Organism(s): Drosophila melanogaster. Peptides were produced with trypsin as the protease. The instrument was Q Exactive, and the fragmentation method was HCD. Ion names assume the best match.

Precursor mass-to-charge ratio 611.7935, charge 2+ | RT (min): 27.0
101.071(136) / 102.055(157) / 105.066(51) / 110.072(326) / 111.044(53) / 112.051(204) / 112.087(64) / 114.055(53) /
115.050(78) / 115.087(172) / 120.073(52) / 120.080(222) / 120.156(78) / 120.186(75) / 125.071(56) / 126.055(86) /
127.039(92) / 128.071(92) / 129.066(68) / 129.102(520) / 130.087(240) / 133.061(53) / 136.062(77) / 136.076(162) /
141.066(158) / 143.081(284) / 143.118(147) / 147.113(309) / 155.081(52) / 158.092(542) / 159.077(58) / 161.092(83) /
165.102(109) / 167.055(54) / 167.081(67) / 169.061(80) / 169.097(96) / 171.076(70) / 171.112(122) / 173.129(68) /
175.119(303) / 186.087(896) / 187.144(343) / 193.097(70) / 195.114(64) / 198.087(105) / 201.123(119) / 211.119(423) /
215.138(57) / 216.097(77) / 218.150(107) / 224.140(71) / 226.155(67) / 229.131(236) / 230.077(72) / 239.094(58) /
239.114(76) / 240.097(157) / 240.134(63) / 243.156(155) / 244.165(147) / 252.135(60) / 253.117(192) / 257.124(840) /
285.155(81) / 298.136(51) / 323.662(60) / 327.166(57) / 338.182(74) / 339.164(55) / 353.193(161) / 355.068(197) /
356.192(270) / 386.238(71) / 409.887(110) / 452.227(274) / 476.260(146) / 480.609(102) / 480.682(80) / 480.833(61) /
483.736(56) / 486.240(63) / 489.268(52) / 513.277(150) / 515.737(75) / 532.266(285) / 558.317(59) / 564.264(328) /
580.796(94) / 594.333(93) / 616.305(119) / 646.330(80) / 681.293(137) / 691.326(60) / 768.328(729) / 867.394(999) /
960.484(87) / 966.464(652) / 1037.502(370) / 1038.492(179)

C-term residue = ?
Arginine, symbol R.

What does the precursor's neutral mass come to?
Taking the proton mass 1.00728 off the m/z and then multiplying by 2 gives 1221.572 Da.

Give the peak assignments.
175.12 = y1, 338.18 = y2, 452.23 = y3, 681.29 = y5, 768.33 = y6, 867.39 = y7, 966.46 = y8, 483.74 = y8 2+, 1037.50 = y9, 186.09 = b2, 257.12 = b3, 356.19 = b4, 169.06 = b2-NH3, 239.11 = b3-H2O, 240.10 = b3-NH3, 339.16 = b4-NH3, 158.09 = a2, 229.13 = a3, 115.09 = int. AA-CO, 143.08 = int. AA, 143.12 = int. AV-CO, 171.11 = int. AV, 230.08 = int. ND, 112.09 = immonium R-NH3, 136.08 = immonium Y

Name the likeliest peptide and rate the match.
NAAVVSNDNYR (confidence 0.99)